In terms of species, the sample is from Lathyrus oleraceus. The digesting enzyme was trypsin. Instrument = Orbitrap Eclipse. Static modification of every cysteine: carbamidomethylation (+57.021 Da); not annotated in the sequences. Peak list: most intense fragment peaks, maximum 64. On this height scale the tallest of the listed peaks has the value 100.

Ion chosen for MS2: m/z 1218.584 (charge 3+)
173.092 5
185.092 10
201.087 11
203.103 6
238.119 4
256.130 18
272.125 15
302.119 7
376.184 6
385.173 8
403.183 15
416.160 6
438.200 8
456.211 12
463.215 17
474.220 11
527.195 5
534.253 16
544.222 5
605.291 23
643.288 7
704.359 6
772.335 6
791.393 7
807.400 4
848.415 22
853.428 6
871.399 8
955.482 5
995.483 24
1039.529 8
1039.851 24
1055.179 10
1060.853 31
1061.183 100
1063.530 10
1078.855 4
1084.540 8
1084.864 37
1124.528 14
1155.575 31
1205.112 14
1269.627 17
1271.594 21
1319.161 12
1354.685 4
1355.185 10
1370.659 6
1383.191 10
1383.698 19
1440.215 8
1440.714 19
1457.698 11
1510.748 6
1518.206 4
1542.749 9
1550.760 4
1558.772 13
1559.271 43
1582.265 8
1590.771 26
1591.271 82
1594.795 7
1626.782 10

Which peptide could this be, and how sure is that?
TTAEAPGM[Oxidation]NGAVEVPRPTNTSVSVFEFGSVAASNDK
Estimated confidence: 0.98

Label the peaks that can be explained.
ion	m/z
internal TA	173.092
b2-H2O	185.092
internal AE	201.087
b2	203.103
b3-H2O	256.130
internal AEA	272.125
internal PGM[Oxidation]	302.119
y3	376.184
b4-H2O	385.173
b4	403.183
internal PGM[Oxidation]N	416.160
b5-H2O	456.211
y4	463.215
b5	474.220
y5	534.253
internal PGM[Oxidation]NGA	544.222
y6	605.291
y7	704.359
y8	791.393
y9	848.415
y10	995.483
y11	1124.528
y22++	1155.575
y23++	1205.112
y24++	1269.627
y12	1271.594
y25++	1319.161
y26++	1354.685
y26++ M+1	1355.185
y13	1370.659
y27++	1383.191
y27++ M+1	1383.698
y28++	1440.215
y28++ M+1	1440.714
y14	1457.698
y31-CH4SO++	1558.772
y31-CH4SO++ M+1	1559.271
y31-NH3++	1582.265
y31++	1590.771
y31++ M+1	1591.271
y16-NH3	1626.782

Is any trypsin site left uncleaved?
Missed cleavages: none.

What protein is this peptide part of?
Allyl alcohol dehydrogenase-like protein (KIW84_025105, A0A9D4YIK9, Pisum sativum), residues 32 to 67.